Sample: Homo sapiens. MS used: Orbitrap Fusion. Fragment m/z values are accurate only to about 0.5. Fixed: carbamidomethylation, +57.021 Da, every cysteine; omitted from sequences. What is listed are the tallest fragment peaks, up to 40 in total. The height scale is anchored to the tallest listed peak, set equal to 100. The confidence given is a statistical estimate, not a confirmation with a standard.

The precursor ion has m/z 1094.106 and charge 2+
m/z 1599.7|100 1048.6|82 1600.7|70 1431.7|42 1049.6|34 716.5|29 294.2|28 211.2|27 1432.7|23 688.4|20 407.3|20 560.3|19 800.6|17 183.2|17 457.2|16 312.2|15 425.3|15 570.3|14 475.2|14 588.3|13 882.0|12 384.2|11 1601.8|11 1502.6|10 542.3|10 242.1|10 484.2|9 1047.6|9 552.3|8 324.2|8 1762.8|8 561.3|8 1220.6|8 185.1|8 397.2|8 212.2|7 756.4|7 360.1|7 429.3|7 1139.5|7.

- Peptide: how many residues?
  Residues: 20.

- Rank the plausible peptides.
  * LPLTYPAPNGDPILQLLEGR[Label:13C(6)15N(4)] [almost certain]

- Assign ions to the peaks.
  {"183.2": "a2", "185.1": "y1", "211.2": "b2", "242.1": "y2", "324.2": "b3", "397.2": "a4", "407.3": "b4-H2O", "425.3": "b4", "484.2": "y4", "560.3": "a5", "570.3": "b5-H2O", "588.3": "b5", "716.5": "y13++", "756.4": "b7", "800.6": "y15++", "882.0": "y16++", "1048.6": "y9", "1049.6": "y9 13C", "1139.5": "b11", "1220.6": "y11", "1431.7": "y13", "1432.7": "y13 13C", "1502.6": "y14", "1599.7": "y15", "1600.7": "y15 13C", "1762.8": "y16"}

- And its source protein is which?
  Protein unc-13 homolog D (UNC13D, Q70J99), residues 1042 to 1061.